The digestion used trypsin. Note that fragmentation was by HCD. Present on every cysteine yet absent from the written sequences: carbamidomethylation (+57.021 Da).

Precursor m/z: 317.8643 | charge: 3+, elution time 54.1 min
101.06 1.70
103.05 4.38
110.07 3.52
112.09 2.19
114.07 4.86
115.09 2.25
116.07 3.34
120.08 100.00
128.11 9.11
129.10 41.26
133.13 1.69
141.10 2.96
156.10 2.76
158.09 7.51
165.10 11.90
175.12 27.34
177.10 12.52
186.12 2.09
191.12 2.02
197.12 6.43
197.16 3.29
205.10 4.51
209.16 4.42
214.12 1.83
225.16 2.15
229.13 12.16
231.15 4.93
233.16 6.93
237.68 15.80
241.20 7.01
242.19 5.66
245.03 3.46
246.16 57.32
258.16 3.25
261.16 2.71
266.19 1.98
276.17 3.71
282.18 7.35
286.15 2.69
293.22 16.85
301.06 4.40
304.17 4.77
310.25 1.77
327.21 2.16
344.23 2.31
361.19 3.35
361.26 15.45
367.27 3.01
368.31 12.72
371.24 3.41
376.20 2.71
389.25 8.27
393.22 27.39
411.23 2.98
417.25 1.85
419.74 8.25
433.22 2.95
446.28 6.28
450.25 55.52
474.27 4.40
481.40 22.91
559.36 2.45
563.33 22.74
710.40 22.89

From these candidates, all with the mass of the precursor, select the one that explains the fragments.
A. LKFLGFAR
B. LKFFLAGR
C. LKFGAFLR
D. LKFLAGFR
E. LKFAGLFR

LKFLGFAR, candidate A. How many b and y ions match? 10 for A, 6 for B, 7 for C, 7 for D and 6 for E.

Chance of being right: 99%
Interpreted peaks:
mz,ion
112.09,R-NH3 immonium
120.08,F immonium
158.09,y1-NH3
175.12,y1
177.10,internal GF-CO
186.12,b3-H2O²⁺
197.12,y3²⁺
205.10,internal GF
225.16,b2-NH3
229.13,y2-NH3
233.16,internal FL-CO
242.19,b2
246.16,y2
261.16,internal FL
276.17,internal KF
361.26,a3
371.24,b3-H2O
376.20,y3-NH3
389.25,b3
393.22,y3
411.23,y7-NH3²⁺
433.22,y4-NH3
446.28,internal KFLG
450.25,y4
559.36,b5
563.33,y5
710.40,y6